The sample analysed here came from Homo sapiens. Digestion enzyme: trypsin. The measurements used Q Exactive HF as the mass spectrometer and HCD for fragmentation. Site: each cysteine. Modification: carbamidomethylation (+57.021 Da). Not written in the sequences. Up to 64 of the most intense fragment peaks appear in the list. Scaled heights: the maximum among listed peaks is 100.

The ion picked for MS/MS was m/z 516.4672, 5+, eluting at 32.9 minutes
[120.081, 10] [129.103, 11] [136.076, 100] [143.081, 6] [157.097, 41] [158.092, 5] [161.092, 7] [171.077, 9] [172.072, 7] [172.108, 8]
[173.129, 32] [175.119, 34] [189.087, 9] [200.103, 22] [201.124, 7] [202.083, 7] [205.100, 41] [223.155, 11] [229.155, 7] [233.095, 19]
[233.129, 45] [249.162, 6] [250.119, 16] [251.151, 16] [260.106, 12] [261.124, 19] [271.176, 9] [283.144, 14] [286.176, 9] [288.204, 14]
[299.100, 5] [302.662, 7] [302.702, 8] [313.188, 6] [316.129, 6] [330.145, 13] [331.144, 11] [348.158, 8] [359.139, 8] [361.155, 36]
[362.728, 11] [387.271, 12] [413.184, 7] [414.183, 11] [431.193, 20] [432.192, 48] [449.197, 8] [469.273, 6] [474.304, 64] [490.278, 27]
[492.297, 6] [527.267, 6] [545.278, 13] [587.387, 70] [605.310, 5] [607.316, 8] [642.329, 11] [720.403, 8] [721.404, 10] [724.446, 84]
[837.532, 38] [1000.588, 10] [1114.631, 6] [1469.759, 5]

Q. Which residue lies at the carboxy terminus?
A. Arginine, symbol R.

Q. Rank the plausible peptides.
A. TMQALPYSTVGNSNNYLHLSVLR (secure, 99%)

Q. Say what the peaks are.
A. internal VG-CO 129.103 | immonium Y 136.076 | internal VG 157.097 | y1-NH3 158.092 | internal ST-CO 161.092 | internal ST-H2O 171.077 | internal GN 172.072 | internal QA-CO 172.108 | internal TV-CO 173.129 | y1 175.119 | internal ST 189.087 | internal QA 200.103 | internal TV 201.124 | internal NS 202.083 | a2 205.100 | internal LH-CO 223.155 | b2 233.095 | internal PY-CO 233.129 | internal LH 251.151 | internal MQ 260.106 | internal PY 261.124 | y2-NH3 271.176 | y2 288.204 | internal QAL 313.188 | internal PYS-H2O 330.145 | internal MQA 331.144 | internal PYS 348.158 | b3 361.155 | y6++ 362.728 | y3 387.271 | b4-H2O 414.183 | b4 432.192 | y4 474.304 | b5-H2O 527.267 | b5 545.278 | y5 587.387 | b6 642.329 | y6 724.446 | y7 837.532 | y8 1000.588 | y9 1114.631 | y13-NH3 1469.759

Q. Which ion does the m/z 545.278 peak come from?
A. m/z 545.278: b5, the first 5 residues (TMQAL), charge 1+.

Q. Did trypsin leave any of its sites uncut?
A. No site was missed.

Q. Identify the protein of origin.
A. Complement C3 (C3, P01024), residues 440 to 462.